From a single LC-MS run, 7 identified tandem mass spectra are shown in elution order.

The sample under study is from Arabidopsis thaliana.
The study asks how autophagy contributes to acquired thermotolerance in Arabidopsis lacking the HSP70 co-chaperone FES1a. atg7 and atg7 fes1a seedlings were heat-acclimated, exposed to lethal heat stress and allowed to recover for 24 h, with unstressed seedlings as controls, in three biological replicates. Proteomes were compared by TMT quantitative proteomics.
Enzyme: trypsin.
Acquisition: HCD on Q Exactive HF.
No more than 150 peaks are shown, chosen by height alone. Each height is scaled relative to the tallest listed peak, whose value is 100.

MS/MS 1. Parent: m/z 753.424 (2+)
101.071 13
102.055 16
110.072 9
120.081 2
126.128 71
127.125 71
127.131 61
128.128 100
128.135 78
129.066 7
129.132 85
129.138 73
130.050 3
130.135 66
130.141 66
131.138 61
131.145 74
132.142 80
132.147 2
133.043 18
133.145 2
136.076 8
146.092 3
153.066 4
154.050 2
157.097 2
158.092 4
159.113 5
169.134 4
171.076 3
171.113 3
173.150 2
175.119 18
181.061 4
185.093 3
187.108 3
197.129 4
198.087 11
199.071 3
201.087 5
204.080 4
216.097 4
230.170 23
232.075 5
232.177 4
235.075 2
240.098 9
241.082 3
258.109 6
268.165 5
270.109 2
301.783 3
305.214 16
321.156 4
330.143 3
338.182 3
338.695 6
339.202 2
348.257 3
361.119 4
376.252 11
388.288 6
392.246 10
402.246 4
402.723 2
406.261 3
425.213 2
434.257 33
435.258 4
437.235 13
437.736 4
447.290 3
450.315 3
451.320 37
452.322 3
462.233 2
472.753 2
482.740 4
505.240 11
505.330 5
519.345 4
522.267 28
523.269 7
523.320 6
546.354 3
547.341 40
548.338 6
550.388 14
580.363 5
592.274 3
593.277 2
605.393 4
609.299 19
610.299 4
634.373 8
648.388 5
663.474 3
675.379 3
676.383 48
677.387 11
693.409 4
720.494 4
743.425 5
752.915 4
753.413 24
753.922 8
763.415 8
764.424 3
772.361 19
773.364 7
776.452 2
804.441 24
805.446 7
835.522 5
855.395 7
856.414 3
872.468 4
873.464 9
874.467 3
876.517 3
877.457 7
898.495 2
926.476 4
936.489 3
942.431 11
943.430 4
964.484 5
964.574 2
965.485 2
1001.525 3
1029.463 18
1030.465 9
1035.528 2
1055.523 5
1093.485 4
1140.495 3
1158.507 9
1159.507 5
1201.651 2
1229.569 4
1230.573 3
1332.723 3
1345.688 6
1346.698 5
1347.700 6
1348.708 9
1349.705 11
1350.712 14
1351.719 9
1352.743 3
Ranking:
* [TMTpro]-SIEEYEK[TMTpro] (90%)
Modified residues: a TMTpro tag on the N-terminus and a TMTpro tag on K7; Theoretical neutral mass: 1504.8270 Da; Stretches of unproven order: none
Interpreted peaks:
102.06  imm. E
126.13  tag reporter
127.13  tag reporter
127.13  tag reporter
128.13  tag reporter
128.14  tag reporter
129.13  tag reporter
129.14  tag reporter
130.14  tag reporter
130.14  tag reporter
131.14  tag reporter
131.15  tag reporter
132.14  tag reporter
132.15  tag reporter
133.15  tag reporter
136.08  imm. Y
305.21  intact tag
392.25  b1
451.32  y1
452.32  y1+i
505.33  b2
580.36  y2
634.37  b3
743.43  y3
763.42  b4
764.42  b4+i
872.47  y4
926.48  b5
1055.52  b6
Further peaks fit a co-eluting peptide: [TMTpro]-ELEQC[Carbamidomethyl]AESSM[Oxidation]YSPSYR/3 at m/z 753.01, with y1 175.12, y2 338.18, y3 425.21, y4 522.27, b2 547.34, y5 609.30, b3 676.38, y6 772.36, b4 804.44

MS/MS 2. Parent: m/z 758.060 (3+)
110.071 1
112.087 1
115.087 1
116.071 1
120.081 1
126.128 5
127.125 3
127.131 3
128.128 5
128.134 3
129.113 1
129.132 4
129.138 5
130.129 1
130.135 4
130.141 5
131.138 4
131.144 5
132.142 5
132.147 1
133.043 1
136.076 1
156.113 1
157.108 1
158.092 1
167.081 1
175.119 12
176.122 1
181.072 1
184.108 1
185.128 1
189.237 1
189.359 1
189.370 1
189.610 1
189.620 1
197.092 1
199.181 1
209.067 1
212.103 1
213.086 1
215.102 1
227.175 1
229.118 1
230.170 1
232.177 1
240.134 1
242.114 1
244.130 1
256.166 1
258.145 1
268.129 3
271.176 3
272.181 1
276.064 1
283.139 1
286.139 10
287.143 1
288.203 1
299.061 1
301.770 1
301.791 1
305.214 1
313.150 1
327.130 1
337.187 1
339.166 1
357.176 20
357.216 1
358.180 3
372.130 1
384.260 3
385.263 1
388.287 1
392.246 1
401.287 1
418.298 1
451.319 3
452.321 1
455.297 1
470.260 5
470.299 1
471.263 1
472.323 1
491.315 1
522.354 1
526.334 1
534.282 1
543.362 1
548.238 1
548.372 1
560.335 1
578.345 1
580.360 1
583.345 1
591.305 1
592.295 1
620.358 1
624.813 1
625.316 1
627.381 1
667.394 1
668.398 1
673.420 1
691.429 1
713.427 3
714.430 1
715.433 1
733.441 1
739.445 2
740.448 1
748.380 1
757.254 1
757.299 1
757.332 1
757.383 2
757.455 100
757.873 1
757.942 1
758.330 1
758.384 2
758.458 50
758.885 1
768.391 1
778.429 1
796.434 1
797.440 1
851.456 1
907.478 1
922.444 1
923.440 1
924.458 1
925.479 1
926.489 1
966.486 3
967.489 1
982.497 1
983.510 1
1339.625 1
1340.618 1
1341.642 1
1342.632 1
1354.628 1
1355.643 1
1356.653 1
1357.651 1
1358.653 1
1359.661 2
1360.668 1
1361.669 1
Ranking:
* [TMTpro]-SVSIC[Carbamidomethyl]DPNAVEESEK[TMTpro] (90%)
Modified residues: a TMTpro tag on the N-terminus, carbamidomethylation on C5 and a TMTpro tag on K15; Theoretical neutral mass: 2271.1550 Da; Stretches of unproven order: P7-V10
Interpreted peaks:
126.13  tag reporter
127.13  tag reporter
127.13  tag reporter
128.13  tag reporter
128.13  tag reporter
129.13  tag reporter
129.14  tag reporter
130.13  tag reporter
130.14  tag reporter
130.14  tag reporter
131.14  tag reporter
131.14  tag reporter
132.14  tag reporter
132.15  tag reporter
133.04  imm. C(cam)
305.21  intact tag
392.25  b1
451.32  y1
452.32  y1+i
491.32  b2
560.34  b3-18
578.35  b3
580.36  y2
667.39  y3
668.40  y3+i
673.42  b4-18
691.43  b4
778.43  y4-18
796.43  y4
797.44  y4+i
851.46  b5
925.48  y5
926.49  y5+i
966.49  b6
967.49  b6+i

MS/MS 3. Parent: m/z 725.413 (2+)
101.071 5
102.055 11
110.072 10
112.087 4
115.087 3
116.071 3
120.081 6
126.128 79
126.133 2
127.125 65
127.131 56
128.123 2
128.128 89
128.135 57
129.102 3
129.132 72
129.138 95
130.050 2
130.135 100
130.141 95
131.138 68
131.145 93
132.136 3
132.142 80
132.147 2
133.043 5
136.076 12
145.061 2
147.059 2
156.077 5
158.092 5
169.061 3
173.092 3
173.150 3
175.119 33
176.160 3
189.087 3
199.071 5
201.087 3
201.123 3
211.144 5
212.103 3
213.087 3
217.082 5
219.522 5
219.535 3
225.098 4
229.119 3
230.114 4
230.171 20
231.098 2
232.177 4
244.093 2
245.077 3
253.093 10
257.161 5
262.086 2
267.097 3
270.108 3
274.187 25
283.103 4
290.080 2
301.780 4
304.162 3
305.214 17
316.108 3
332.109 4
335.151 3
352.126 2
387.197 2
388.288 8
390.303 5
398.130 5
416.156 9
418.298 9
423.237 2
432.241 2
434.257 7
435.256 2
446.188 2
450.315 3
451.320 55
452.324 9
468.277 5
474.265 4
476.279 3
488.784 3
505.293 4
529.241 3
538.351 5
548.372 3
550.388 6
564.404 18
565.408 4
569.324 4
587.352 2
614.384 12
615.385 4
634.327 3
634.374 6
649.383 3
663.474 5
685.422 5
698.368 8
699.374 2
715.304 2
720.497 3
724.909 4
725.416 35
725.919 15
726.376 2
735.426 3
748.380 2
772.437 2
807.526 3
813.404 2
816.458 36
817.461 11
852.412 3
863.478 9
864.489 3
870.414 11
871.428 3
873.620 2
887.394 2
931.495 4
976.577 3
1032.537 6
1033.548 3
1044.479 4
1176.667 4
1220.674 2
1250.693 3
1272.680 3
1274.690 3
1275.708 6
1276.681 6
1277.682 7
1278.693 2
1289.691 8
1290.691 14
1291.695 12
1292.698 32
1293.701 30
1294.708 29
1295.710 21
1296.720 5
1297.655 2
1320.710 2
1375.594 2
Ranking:
* [TMTpro]-LTDTQLAEVR (99%)
Modified residues: a TMTpro tag on the N-terminus; Theoretical neutral mass: 1448.8159 Da; Protein: ATP synthase subunit delta, chloroplastic (ATPD, Q9SSS9); Position in protein: 149-158; Stretches of unproven order: A7-E8
Interpreted peaks:
101.07  imm. Q
102.06  imm. E
112.09  imm. R-17
126.13  tag reporter
126.13  tag reporter
127.13  tag reporter
127.13  tag reporter
128.12  tag reporter
128.13  tag reporter
128.14  tag reporter
129.13  tag reporter
129.14  tag reporter
130.14  tag reporter
130.14  tag reporter
131.14  tag reporter
131.15  tag reporter
132.14  tag reporter
132.14  tag reporter
132.15  tag reporter
158.09  y1-17
175.12  y1
257.16  y2-17
274.19  y2
305.21  intact tag
390.30  a1
418.30  b1
446.19  int. TDTQ
474.27  y4
587.35  y5
634.37  b3
725.42  p^2
725.92  p^2+i
735.43  b4
816.46  y7
817.46  y7+i
863.48  b5
864.49  b5+i
931.50  y8
976.58  b6
1032.54  y9
1033.55  y9+i
1275.71  b9

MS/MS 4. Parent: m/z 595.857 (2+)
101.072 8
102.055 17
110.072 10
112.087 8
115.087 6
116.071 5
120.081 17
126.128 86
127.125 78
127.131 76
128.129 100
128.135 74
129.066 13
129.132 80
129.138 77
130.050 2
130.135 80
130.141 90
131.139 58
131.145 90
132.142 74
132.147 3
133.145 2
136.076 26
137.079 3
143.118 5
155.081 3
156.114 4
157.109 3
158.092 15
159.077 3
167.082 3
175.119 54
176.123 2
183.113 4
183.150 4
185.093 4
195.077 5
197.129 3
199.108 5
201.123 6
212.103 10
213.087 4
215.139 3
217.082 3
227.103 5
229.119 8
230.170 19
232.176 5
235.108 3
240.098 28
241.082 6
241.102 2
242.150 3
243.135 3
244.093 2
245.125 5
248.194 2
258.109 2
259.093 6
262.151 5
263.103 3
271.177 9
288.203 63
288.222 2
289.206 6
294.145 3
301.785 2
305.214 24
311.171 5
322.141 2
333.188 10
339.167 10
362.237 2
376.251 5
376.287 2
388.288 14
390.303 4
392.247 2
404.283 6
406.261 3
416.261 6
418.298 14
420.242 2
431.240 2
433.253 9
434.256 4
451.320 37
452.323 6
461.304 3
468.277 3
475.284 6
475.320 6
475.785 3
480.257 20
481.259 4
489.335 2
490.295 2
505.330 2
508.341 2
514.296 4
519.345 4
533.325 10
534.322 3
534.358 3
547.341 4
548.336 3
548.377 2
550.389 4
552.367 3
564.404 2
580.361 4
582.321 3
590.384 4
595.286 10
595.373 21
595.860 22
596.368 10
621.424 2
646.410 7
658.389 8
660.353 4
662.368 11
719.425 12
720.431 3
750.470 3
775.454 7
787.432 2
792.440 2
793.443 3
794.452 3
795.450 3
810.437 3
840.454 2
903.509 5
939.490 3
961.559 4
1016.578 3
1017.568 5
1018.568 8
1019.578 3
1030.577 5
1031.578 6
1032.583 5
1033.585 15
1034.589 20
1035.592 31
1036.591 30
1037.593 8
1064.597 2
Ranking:
* [TMTpro]-VELEQLR (98%)
Modified residues: a TMTpro tag on the N-terminus; Theoretical neutral mass: 1189.6991 Da; Stretches of unproven order: none
Interpreted peaks:
101.07  imm. Q
102.06  imm. E
112.09  imm. R-17
126.13  tag reporter
127.13  tag reporter
127.13  tag reporter
128.13  tag reporter
128.14  tag reporter
129.13  tag reporter
129.14  tag reporter
130.14  tag reporter
130.14  tag reporter
131.14  tag reporter
131.15  tag reporter
132.14  tag reporter
132.15  tag reporter
133.15  tag reporter
157.11  y1-18
158.09  y1-17
175.12  y1
176.12  y1+i
271.18  y2-17
288.20  y2
289.21  y2+i
305.21  intact tag
376.29  a1
404.28  b1
416.26  y3
505.33  a2
533.33  b2
595.86  p^2
646.41  b3
658.39  y5
775.45  b4
787.43  y6
903.51  b5

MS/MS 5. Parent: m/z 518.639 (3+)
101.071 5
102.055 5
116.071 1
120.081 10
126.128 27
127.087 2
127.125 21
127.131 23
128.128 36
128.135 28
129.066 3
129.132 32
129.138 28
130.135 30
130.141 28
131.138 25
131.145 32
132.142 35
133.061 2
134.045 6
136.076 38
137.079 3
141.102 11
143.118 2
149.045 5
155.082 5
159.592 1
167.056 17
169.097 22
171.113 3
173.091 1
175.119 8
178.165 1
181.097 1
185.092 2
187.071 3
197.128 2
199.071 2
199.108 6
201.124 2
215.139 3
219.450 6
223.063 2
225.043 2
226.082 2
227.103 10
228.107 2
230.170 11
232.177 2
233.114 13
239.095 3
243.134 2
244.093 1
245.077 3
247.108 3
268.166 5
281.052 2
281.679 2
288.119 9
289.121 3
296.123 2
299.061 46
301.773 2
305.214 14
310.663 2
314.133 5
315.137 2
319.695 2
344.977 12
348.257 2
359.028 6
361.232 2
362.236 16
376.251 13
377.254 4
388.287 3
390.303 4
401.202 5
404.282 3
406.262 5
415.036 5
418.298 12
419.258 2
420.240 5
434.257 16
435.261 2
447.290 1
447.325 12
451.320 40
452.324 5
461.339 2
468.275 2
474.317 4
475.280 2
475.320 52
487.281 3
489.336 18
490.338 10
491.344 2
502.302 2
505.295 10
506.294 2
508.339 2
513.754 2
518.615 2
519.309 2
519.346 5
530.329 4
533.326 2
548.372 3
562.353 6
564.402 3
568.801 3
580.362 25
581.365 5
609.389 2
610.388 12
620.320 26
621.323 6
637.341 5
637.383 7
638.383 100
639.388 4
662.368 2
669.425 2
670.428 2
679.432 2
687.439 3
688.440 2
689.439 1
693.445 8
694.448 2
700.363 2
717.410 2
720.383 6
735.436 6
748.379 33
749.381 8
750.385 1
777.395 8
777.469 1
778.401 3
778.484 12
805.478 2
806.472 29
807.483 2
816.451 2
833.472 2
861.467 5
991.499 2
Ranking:
* [TMTpro]-EADQLLEK[TMTpro] (99%)
Modified residues: a TMTpro tag on the N-terminus and a TMTpro tag on K8; Theoretical neutral mass: 1552.8958 Da; Stretches of unproven order: none
Interpreted peaks:
101.07  imm. Q
102.06  imm. E
126.13  tag reporter
127.13  tag reporter
127.13  tag reporter
128.13  tag reporter
128.14  tag reporter
129.13  tag reporter
129.14  tag reporter
130.14  tag reporter
130.14  tag reporter
131.14  tag reporter
131.15  tag reporter
132.14  tag reporter
281.68  y2-18^2
305.21  intact tag
406.26  a1
434.26  b1
435.26  b1+i
451.32  y1
452.32  y1+i
487.28  b2-18
505.30  b2
506.29  b2+i
562.35  y2-18
580.36  y2
581.37  y2+i
620.32  b3
621.32  b3+i
693.45  y3
694.45  y3+i
720.38  a4
748.38  b4
749.38  b4+i
750.39  b4+2i
833.47  a5
861.47  b5

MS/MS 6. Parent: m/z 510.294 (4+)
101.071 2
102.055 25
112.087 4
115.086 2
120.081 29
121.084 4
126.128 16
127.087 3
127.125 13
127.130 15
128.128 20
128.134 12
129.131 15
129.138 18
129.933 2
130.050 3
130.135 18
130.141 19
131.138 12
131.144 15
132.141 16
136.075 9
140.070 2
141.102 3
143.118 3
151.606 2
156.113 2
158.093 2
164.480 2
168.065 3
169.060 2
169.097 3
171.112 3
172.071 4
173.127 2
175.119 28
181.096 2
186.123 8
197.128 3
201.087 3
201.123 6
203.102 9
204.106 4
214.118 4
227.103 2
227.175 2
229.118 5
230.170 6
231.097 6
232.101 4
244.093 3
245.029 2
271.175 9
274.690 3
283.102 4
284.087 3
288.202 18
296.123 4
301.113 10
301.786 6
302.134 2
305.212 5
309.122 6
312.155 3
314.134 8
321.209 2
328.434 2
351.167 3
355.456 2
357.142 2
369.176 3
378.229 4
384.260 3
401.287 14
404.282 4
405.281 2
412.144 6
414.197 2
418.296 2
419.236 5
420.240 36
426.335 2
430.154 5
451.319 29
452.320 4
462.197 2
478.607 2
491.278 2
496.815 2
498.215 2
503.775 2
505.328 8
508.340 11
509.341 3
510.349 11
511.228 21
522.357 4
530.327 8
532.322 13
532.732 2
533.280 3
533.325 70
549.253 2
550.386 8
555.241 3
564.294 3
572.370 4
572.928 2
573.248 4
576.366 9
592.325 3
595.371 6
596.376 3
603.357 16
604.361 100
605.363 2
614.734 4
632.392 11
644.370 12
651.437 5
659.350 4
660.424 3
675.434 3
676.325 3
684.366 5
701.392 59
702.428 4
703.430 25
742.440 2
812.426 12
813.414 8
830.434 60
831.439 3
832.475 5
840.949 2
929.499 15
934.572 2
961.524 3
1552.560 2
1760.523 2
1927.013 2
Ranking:
* [TMTpro]-VEVAEEPTDITVK[TMTpro] (99%)
Modified residues: a TMTpro tag on the N-terminus and a TMTpro tag on K13; Theoretical neutral mass: 2037.1491 Da; Stretches of unproven order: P7-I10
Interpreted peaks:
102.06  imm. E
126.13  tag reporter
127.13  tag reporter
127.13  tag reporter
128.13  tag reporter
128.13  tag reporter
129.13  tag reporter
129.14  tag reporter
130.14  tag reporter
130.14  tag reporter
131.14  tag reporter
131.14  tag reporter
132.14  tag reporter
305.21  intact tag
404.28  b1
451.32  y1
452.32  y1+i
505.33  a2
530.33  y7-18^2
533.33  b2
550.39  y2
632.39  b3
651.44  y3
675.43  a4
703.43  b4
832.48  b5
961.52  b6

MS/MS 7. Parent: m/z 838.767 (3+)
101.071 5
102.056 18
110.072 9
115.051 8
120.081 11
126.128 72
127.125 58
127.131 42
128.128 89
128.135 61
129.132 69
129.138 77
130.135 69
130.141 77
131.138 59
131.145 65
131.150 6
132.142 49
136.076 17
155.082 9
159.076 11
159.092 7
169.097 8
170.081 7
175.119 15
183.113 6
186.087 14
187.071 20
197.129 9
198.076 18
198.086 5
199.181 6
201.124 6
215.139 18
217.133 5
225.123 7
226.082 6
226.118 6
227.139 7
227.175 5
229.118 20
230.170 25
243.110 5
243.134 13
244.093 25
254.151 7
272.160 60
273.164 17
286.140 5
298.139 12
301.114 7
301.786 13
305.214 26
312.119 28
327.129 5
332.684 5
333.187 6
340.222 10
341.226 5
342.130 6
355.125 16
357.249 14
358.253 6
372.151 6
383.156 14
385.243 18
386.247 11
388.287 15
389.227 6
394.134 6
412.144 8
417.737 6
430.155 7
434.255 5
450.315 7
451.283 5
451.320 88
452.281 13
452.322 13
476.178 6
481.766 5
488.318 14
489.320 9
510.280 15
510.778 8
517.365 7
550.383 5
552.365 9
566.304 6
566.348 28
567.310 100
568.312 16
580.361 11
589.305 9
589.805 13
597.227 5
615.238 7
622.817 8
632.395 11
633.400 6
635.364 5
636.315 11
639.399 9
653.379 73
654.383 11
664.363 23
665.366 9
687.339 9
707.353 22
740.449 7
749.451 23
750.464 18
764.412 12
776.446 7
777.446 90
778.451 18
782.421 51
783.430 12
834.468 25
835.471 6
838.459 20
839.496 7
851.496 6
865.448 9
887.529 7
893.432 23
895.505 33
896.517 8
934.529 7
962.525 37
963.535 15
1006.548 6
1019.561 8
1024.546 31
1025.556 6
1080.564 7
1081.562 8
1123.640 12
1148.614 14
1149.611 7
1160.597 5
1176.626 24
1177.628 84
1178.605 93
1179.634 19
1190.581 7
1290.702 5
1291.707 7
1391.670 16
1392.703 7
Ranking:
* [TMTpro]-FDPIGQGEGGEVELESDK[TMTpro] (99%)
Modified residues: a TMTpro tag on the N-terminus and a TMTpro tag on K18; Theoretical neutral mass: 2513.2783 Da; Stretches of unproven order: G7-E11
Interpreted peaks:
101.07  imm. Q
102.06  imm. E
120.08  imm. F
126.13  tag reporter
127.13  tag reporter
127.13  tag reporter
128.13  tag reporter
128.14  tag reporter
129.13  tag reporter
129.14  tag reporter
130.14  tag reporter
130.14  tag reporter
131.14  tag reporter
131.15  tag reporter
131.15  tag reporter
132.14  tag reporter
226.08  int. GEG-18
243.11  int. GQG
244.09  int. GEG
286.14  int. GEV
301.11  int. GEGG
305.21  intact tag
372.15  int. GQGE
451.32  y1
452.28  b1
452.32  y1+i
566.35  y2
567.31  b2
568.31  b2+i
635.36  y3-18
653.38  y3
654.38  y3+i
664.36  b3
665.37  b3+i
749.45  a4
764.41  y4-18
777.45  b4
778.45  b4+i
782.42  y4
783.43  y4+i
834.47  b5
835.47  b5+i
895.51  y5
934.53  a6
962.53  b6
963.54  b6+i
1024.55  y6
1025.56  y6+i
1391.67  b11